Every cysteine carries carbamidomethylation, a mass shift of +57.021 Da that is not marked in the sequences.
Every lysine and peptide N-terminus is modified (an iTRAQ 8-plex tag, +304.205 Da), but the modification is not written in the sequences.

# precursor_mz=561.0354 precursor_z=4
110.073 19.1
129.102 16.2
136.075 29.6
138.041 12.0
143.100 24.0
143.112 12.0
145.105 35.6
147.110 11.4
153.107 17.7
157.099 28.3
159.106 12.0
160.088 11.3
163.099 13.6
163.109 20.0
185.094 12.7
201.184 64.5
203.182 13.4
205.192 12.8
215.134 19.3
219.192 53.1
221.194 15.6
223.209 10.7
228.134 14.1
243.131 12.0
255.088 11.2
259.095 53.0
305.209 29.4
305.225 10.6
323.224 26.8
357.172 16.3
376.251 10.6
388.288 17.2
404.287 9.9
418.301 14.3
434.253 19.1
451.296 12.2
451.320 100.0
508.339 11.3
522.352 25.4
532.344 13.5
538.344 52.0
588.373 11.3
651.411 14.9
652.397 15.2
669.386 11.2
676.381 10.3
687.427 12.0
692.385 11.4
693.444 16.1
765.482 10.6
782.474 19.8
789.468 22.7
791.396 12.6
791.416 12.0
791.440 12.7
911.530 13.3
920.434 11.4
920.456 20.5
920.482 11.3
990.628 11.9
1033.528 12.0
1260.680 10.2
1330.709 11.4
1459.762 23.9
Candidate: ARM(ox)TMAGFTSTPMSK (50%) or ARMTM(ox)AGFTSTPMSK (45%)
From protein: Uncharacterized protein (Ahy_A08g038132, A0A445BSP5); Location: 563-577; Taxon: Arachis hypogaea; Observed mass: 2240.112 Da
Assigned peaks (best match):
y1 451.320
y2 538.344
y5 2+ 434.253
b2 532.344
y10 1330.709
y3 669.386
b1 376.251

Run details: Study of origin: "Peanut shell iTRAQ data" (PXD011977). Sample: Arachis hypogaea. Sample details: run type: fraction series; material: shell; extract: high-pH reversed-phase peptide fraction; itraq channels: mixed treatment conditions. Protein digestion was performed with trypsin. Data acquired on TripleTOF 5600.